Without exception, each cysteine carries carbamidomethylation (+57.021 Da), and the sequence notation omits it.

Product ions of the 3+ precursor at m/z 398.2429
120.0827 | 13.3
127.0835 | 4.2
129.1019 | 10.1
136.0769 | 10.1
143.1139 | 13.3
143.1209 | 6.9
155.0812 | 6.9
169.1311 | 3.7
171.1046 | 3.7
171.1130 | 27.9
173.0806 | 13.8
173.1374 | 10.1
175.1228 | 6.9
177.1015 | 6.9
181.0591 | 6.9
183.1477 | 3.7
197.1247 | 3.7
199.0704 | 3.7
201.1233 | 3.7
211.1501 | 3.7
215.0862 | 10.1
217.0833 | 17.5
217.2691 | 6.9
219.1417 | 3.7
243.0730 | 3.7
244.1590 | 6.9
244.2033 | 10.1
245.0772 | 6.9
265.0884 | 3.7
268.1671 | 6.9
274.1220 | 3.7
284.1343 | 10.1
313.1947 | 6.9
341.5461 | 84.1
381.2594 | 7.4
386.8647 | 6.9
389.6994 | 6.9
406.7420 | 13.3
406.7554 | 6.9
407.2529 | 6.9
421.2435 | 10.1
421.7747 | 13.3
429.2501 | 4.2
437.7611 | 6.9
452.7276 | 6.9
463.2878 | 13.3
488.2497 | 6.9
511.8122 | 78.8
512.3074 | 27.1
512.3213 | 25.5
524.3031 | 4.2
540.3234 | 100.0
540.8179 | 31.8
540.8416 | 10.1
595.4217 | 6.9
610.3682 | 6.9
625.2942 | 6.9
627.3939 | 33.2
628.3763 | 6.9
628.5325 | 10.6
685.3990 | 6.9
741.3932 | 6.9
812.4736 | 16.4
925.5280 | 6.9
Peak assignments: y1 (175.1228); y5 (627.3939); y7 (812.4736); y7^2 (406.7420); y8^2 (463.2878); y9^2 (511.8122); y9^3 (341.5461); y10^2 (540.3234); b2 (171.1130); b3 (268.1671); b4 (381.2594); y5-17 (610.3682); a2 (143.1209); y9^2 M+1 (512.3074); y9^2 M+1 (512.3213); y10^2 M+1 (540.8179)
Peptide: LGPLGQPKNIR, probability 0.99
Explained intensity: 58%; Bond coverage: 6 of 10; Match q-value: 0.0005; Stretches of unproven order: G5-Q6, P7-I10

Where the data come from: This one is from Vitis vinifera. The study optimises a vacuum-infiltration-centrifugation method to extract apoplastic fluid from grapevine leaves for simultaneous proteome and metabolome profiling. Two cultivars, Trincadeira and Regent, were sampled from clonal plants. Proteins were fractionated by 1D gel and digested in-gel. Sample conditions: material: leaf apoplastic fluid; extract: apoplastic proteins, methanol/ammonium acetate precipitated, in-gel trypsin digest. The sample was digested using trypsin. MS used: TripleTOF 6600.